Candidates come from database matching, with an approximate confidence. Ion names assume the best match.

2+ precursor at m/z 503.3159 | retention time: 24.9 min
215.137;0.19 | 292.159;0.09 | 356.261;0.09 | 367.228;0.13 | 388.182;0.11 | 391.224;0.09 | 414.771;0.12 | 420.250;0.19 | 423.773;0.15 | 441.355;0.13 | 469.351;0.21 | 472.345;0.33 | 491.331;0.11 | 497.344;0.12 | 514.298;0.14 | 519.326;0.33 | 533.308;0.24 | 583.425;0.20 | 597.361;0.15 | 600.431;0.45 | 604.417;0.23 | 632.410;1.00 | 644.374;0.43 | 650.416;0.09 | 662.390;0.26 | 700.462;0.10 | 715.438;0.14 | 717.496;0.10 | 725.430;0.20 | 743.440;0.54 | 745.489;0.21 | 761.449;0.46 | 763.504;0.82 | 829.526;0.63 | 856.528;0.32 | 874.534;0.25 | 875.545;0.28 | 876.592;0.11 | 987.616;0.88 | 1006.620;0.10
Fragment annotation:
472.345,y4+
600.431,y5+ +K
763.504,y6+ +Y
876.592,y7+ +L
662.390,b5+
761.449,b6+ +V
874.534,b7+ +L
388.182,b3-H2O+
644.374,b5-H2O+
743.440,b6-H2O+
856.528,b7-H2O+
215.137,a2+
292.159,internal-YK
356.261,internal-KKV
469.351,internal-KKVL
519.326,internal-YKKV
Possible peptides:
  ELYKKVLL - 99%
Error: -9.7 ppm | Share of listed intensity explained: 47% | Bonds covered: 7 of 7 | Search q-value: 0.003 | Protein's organism: Homo sapiens

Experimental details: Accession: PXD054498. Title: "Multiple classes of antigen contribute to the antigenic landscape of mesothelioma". Organism: Homo sapiens. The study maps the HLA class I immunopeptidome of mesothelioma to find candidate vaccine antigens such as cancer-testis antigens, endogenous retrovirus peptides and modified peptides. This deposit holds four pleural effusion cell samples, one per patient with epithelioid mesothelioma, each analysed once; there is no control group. Experimental condition: material: pleural effusion cells; clinical group: epithelioid malignant pleural mesothelioma; extract: HLA class I peptides (W6/32 immunoprecipitation). Measurement was carried out with no protease digestion. The experiment used Bruker Daltonics timsTOF series as its mass spectrometer.